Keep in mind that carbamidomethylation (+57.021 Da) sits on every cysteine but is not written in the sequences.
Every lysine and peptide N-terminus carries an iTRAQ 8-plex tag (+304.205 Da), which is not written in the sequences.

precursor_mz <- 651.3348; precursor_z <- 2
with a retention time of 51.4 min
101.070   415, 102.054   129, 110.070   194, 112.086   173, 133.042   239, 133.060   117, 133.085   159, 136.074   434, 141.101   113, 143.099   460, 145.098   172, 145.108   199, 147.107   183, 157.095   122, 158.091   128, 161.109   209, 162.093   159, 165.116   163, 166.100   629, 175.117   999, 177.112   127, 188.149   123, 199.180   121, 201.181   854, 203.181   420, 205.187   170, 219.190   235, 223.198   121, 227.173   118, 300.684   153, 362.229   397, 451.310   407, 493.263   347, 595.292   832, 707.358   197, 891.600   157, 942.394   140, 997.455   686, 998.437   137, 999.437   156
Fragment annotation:
- 175.12: y1
- 595.29: y4
- 362.23: b1
- 707.36: b4
- 158.09: y1-NH3
- 112.09: imm. R-NH3
- 133.04: imm. C(cam)
Proposed sequence: GMVDCFIR
How sure: 0.90
Close rivals: none found
Modifications: only the fixed ones
Monoisotopic mass: 1300.6575 Da
Mass error: -1.9 ppm
Bond coverage: 3 of 7
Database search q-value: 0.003
Taxon: Drosophila melanogaster
Neutral mass: 1300.655 Da
Order taken from the database: M2-D4, C5-I7

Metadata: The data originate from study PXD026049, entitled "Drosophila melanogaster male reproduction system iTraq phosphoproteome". The origin of the sample is Drosophila melanogaster. The study asks how Wolbachia (wMel) infection changes the phosphoproteome of the male reproductive system of Drosophila melanogaster, in relation to spermatogenesis. Male reproductive systems from Wolbachia-infected flies and uninfected (Wolbachia-free) flies were compared in three biological replicates each using iTRAQ labelling and phosphopeptide enrichment. Sample conditions: material: male reproductive system (testis, accessory gland, ejaculatory duct, ejaculatory bulb); extract: TiO2 phosphopeptide enrichment; mixed conditions: Wolbachia wMel-infected and uninfected males, 3 replicates each. The proteins underwent trypsin digestion. Fragmentation was carried out by HCD, with Q Exactive HF as the instrument.